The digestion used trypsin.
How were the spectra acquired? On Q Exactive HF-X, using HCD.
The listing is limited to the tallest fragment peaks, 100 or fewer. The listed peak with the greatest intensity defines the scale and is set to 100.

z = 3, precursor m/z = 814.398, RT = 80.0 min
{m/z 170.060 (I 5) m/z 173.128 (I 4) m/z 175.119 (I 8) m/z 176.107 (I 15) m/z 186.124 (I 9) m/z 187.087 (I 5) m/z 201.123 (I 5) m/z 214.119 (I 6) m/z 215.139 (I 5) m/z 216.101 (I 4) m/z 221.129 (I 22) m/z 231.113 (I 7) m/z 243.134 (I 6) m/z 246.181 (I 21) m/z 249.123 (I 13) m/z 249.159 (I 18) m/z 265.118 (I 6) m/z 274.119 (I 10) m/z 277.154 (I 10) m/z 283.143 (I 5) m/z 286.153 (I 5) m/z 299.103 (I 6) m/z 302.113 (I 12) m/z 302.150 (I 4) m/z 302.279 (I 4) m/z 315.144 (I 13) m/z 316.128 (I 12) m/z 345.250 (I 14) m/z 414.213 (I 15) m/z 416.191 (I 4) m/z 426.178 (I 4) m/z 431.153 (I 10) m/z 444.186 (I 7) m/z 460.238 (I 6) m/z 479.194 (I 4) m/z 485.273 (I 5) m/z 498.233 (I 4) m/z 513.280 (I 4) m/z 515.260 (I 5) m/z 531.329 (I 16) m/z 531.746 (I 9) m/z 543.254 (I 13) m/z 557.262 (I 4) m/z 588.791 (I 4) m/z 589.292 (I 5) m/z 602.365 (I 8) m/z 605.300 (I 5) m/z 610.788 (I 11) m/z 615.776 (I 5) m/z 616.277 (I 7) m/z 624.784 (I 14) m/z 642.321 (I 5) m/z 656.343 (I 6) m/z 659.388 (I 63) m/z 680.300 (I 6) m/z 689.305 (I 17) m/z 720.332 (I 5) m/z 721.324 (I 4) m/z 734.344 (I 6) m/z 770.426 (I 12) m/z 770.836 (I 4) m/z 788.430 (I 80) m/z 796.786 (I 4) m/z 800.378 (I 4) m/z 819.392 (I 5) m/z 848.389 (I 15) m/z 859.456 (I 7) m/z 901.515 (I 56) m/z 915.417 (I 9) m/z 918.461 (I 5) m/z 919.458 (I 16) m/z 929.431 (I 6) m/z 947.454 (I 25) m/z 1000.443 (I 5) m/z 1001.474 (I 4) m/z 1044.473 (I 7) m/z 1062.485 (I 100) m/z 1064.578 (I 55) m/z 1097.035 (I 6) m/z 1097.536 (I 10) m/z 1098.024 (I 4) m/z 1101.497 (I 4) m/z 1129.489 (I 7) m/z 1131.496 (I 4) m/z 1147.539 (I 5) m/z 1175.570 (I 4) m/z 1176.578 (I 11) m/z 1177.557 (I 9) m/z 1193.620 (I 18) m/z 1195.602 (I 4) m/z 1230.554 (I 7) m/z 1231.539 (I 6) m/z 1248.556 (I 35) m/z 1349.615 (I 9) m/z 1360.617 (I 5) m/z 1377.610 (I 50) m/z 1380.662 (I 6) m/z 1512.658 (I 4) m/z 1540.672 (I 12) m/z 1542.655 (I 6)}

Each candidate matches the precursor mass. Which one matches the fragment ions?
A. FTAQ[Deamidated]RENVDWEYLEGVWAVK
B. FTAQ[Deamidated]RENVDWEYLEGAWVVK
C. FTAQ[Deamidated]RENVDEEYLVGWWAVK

Pick B, FTAQ[Deamidated]RENVDWEYLEGAWVVK.

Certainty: high, 95%
Fragment matches: 1062.485 = b9+; 788.430 = y7+; 659.388 = y6+; 901.515 = y8+; 1064.578 = y9+; 1377.610 = b11+; 1248.556 = b10+; 947.454 = b8+; 221.129 = a2+; 246.181 = y2+; 1193.620 = y10+; 249.159 = internal-YL-CO; 689.305 = b11++; 531.329 = y4+; 919.458 = a8+; 414.213 = internal-GAWV; 848.389 = b7+; 345.250 = y3+; 624.784 = b10++; 315.144 = internal-GAW; 249.123 = b2+; 316.128 = internal-WE; 302.113 = internal-DW; 770.426 = y7-H2O+; 1540.672 = b12+; 431.153 = internal-DWE; 1097.536 = y18++ 13C; 277.154 = internal-YL; 274.119 = internal-DW-CO; 186.124 = internal-NV-CO; 1349.615 = a11+; 531.746 = b9++; 602.365 = y5+; 616.277 = b10-NH3++; 444.186 = internal-EGAW; 1044.473 = b9-H2O+; 231.113 = b2-H2O+; 1230.554 = b10-H2O+; 680.300 = b11-H2O++; 243.134 = internal-LE; 1231.539 = b10-NH3+; 214.119 = internal-NV; 734.344 = b6+; 1097.035 = y18++; 215.139 = internal-LE-CO; 615.776 = b10-H2O++; 605.300 = b5+; 286.153 = internal-Q[Deamidated]R; 770.836 = b12++; 173.128 = y3++; 479.194 = internal-WEY; 302.150 = b3-H2O+